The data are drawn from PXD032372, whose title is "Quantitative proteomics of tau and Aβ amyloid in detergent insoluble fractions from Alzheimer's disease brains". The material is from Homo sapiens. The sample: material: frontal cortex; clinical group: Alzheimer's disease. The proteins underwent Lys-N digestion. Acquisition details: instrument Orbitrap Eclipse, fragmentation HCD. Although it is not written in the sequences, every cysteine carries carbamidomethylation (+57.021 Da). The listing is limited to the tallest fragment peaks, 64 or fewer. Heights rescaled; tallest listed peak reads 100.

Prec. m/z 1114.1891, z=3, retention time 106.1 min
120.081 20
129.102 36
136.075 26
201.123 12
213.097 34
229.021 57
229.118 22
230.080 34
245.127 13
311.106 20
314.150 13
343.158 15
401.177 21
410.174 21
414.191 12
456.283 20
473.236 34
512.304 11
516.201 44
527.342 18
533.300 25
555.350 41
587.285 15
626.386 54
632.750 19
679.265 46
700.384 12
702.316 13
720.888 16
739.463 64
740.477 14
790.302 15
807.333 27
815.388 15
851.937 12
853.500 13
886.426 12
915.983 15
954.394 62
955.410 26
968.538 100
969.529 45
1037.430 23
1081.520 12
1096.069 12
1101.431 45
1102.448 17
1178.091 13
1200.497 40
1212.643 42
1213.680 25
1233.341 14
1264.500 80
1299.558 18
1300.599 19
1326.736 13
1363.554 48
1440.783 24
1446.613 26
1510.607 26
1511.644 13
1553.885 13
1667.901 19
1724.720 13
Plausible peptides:
1. KVDIVAINDPFIDLNYM(ox)VYM(ox)FQYDSTHG | 0.99
Mods: oxidation on M17 and oxidation on M20; Monoisotopic mass: 3339.5468 Da; Precursor mass error: -0.4 ppm; Matched intensity: 70%; Bond coverage: 22 of 27; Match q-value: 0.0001; Species: Homo sapiens
Peak annotations:
968.538  b9
1264.500  y10
739.463  b7
954.394  y8
626.386  b6
1363.554  y11
679.265  y6
1101.431  y9
516.201  y5
1212.643  b11
555.350  b5
1200.497  y10-CH4SO
473.236  internal DPFI
213.097  y2
807.333  y7
136.075  Imm-Y
1510.607  y12
533.300  b10^2
1440.783  b13
1037.430  y9-CH4SO
229.118  internal DI
410.174  internal YM(ox)V
401.177  y4
311.106  internal YM(ox)
456.283  b4
120.081  Imm-F
632.750  y10^2
1667.901  b15
1299.558  y11-CH4SO
720.888  b13^2
790.302  y7-NH3
343.158  internal IND
915.983  b16^2
314.150  y3
853.500  b8
245.127  internal PF
1553.885  b14
201.123  internal DI-CO